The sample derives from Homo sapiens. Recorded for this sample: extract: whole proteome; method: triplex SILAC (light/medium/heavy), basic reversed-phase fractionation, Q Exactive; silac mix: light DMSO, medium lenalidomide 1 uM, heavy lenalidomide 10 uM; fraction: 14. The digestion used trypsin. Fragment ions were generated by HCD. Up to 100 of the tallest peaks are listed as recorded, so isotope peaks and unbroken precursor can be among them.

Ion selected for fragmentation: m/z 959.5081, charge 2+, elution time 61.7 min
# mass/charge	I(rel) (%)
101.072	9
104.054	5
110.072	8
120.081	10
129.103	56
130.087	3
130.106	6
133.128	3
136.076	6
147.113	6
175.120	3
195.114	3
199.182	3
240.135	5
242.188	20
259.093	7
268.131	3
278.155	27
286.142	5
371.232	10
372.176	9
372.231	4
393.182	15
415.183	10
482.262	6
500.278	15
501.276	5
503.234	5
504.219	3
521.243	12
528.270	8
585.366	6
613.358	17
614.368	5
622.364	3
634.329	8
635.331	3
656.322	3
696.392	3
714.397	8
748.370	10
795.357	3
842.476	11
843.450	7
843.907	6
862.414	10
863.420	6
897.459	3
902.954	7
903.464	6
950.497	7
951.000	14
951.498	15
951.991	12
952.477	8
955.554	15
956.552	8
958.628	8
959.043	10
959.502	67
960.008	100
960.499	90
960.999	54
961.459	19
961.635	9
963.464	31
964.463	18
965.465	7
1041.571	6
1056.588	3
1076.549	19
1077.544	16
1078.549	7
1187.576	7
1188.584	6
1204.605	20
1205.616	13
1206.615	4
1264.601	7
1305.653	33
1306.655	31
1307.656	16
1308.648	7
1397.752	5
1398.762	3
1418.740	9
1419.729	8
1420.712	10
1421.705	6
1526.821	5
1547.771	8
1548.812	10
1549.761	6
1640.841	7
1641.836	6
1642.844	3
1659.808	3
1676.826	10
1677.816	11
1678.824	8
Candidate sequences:
- LKEEITQLTNNLQDMK (prob. 0.99)
Modified residues: none | Chemical formula: C81H140N22O29S | Calculated mass: 1916.9877 Da | Bonds covered: 15 of 15 | Source protein: Kinesin-like protein KIF20B (KIF20B, Q96Q89) | Position in protein: 1225-1240 | Taxon: Homo sapiens | Measured neutral mass: 1917.002 Da | Order not shown by the fragments: none
Interpreted peaks:
  960.008 prec++ isotope
  959.502 prec++
  129.103 y1-H2O
  1305.653 y11
  1306.655 y11 isotope
  963.464 y8
  278.155 y2
  242.188 b2
  1204.605 y10
  1076.549 y9
  964.463 y8 isotope
  613.358 b5
  1307.656 y11 2nd isotope
  1077.544 y9 isotope
  951.498 prec-NH3++ isotope
  393.182 y3
  500.278 b4
  955.554 b8
  951.000 prec-NH3++
  1205.616 y10 isotope
  521.243 y4
  951.991 prec-NH3++ 2nd isotope
  1677.816 y14 isotope
  842.476 b7
  748.370 y6
  371.232 b3
  862.414 y7
  1676.826 y14
  101.072 imm Q
  372.176 EEI internal
  1418.740 y12
  1547.771 y13
  634.329 y5
  1678.824 y14 2nd isotope
  956.552 b8 isotope
  950.497 prec-H2O++
  902.954 y15++
  1187.576 y10-NH3
  1078.549 y9 2nd isotope
  1308.648 y11 3rd isotope
  1640.841 b14
  965.465 y8 2nd isotope
  259.093 EE internal
  1641.836 b14 isotope
  147.113 y1
  863.420 y7 isotope
  1188.584 y10-NH3 isotope
  482.262 b4-H2O
  130.106 y1-H2O isotope
  585.366 a5
  503.234 y4-H2O
  104.054 imm M
  1206.615 y10 2nd isotope
  372.231 b3 isotope
  1642.844 b14 2nd isotope
  130.087 y1-NH3
  635.331 y5 isotope
  696.392 b6-H2O
  1056.588 b9
  504.219 y4-NH3
  1659.808 y14-NH3